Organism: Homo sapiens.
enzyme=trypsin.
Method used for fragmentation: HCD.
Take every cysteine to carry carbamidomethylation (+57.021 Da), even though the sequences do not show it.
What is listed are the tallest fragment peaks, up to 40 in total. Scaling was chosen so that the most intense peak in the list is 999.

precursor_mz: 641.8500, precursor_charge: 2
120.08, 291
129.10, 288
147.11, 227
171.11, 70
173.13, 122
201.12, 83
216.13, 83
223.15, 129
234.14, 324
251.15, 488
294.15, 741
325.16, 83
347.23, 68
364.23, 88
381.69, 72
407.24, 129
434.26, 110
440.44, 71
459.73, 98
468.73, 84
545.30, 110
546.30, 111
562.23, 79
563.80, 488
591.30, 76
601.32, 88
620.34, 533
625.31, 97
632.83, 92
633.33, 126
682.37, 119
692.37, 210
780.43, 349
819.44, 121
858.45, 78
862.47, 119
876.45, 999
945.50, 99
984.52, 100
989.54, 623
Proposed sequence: (+43.01)-LHLGHTFSLSK
Match probability: 0.99
Share of listed intensity explained: 70%
Protein match: Leucine--tRNA ligase, cytoplasmic (LARS1, Q9P2J5)
Protein's organism: Homo sapiens
Neutral mass: 1281.685 Da
Order taken from the database: G4-H5, T6-F7
Peaks accounted for: {"147.11": "y1 +K", "234.14": "y2 +S", "347.23": "y3 +L", "434.26": "y4 +S", "682.37": "y6 +TF", "876.45": "y8 +GH", "989.54": "y9 +L", "563.80": "y10(2+) +H", "294.15": "b2 +(+43.01)-LH", "407.24": "b3 +L", "601.32": "b5 +GH", "216.13": "y2-18", "858.45": "y8-18", "459.73": "b8-18(2+)", "129.10": "a1", "633.33": "precursor-17(2+)", "171.11": "internal LG", "173.13": "internal SL-28", "201.12": "internal SL", "223.15": "internal HL-28", "251.15": "internal HL", "120.08": "imm. F"}